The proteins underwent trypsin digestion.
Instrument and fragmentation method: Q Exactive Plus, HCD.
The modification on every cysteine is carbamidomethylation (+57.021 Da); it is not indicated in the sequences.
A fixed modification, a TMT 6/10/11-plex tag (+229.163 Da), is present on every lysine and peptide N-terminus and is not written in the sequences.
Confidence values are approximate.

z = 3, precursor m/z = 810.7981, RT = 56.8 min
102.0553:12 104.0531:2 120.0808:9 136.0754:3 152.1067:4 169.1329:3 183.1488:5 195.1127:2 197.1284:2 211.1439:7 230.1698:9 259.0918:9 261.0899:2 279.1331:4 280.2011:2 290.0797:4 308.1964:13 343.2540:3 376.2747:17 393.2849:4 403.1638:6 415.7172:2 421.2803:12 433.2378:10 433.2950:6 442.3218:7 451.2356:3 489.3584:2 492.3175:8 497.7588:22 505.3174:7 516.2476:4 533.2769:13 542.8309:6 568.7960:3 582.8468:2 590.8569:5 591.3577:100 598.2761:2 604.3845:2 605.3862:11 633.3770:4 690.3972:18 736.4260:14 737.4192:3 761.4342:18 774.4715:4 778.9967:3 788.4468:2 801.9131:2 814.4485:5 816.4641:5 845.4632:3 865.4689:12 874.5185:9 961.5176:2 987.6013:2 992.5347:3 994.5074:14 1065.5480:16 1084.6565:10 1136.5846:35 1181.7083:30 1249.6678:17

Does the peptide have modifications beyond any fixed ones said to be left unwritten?
No modification to report.

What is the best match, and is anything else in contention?
LVYMEEAALPPIIAGQEK
Assignment confidence: 99%
Other candidates: none found

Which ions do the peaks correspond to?
ion	m/z
immonium E	102.0553
immonium M	104.0531
immonium Y	136.0754
int LP-28	183.1488
int PP	195.1127
int LP	211.1439
tag ion	230.1698
int EE	259.0918
int ME	261.0899
int LPP	308.1964
b1	343.2540
y1	376.2747
int LPPI	421.2803
b2	442.3218
int PPIIA	492.3175
y2	505.3174
y8^2+	542.8309
y9-17^2+	582.8468
y9^2+	591.3577
b3	605.3862
y3	633.3770
y4	690.3972
b4	736.4260
y5	761.4342
b5	865.4689
y6	874.5185
y7	987.6013
b6	994.5074
b7	1065.5480
y8	1084.6565
b8	1136.5846
y9	1181.7083
b9	1249.6678

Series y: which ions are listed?
y1, y2, y3, y4, y5, y6, y7, y8 and y9.